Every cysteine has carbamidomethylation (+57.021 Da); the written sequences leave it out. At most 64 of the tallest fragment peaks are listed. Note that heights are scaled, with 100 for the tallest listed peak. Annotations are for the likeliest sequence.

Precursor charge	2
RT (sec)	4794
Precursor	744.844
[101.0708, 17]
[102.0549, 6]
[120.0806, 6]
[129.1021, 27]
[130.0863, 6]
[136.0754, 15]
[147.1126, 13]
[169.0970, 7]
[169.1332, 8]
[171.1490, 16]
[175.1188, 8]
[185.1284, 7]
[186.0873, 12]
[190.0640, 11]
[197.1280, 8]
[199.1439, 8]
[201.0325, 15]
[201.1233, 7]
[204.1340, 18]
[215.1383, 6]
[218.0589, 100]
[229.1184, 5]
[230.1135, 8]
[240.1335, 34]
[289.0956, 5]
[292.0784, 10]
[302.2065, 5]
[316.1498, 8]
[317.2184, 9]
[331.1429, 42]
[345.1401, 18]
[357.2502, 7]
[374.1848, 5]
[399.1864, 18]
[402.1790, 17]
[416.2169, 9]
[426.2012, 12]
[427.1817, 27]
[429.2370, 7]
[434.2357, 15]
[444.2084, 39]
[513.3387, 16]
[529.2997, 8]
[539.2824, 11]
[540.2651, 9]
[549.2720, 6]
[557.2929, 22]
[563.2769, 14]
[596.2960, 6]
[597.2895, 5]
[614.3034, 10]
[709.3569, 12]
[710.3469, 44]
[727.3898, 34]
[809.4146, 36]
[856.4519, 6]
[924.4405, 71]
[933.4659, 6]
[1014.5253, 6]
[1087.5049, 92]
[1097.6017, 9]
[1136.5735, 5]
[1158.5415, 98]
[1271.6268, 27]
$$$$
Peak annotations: 175.12 [y1 +R], 434.24 [y4 +SAT], 563.28 [y5 +E], 710.35 [y6 +F], 809.41 [y7 +V], 924.44 [y8 +D], 1087.50 [y9 +Y], 1158.54 [y10 +A], 1271.63 [y11 +I], 218.06 [b2 +GC], 331.14 [b3 +I], 402.18 [b4 +A], 190.06 [a2], 374.18 [a4], 185.13 [int. IA], 102.05 [immonium E], 120.08 [immonium F], 136.08 [immonium Y]
Putative peptide: GCIAYDVFESATR (0.99)
Calculated mass: 1487.6715 Da; Bonds covered: 9 of 12; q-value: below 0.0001; Residues whose order the peaks leave open: G1-C2, S10-T12

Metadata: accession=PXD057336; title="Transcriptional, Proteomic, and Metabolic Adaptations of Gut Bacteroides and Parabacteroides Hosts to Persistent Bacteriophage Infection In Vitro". Enzyme used for proteolysis: trypsin. Acquisition: HCD on Orbitrap Exploris 480.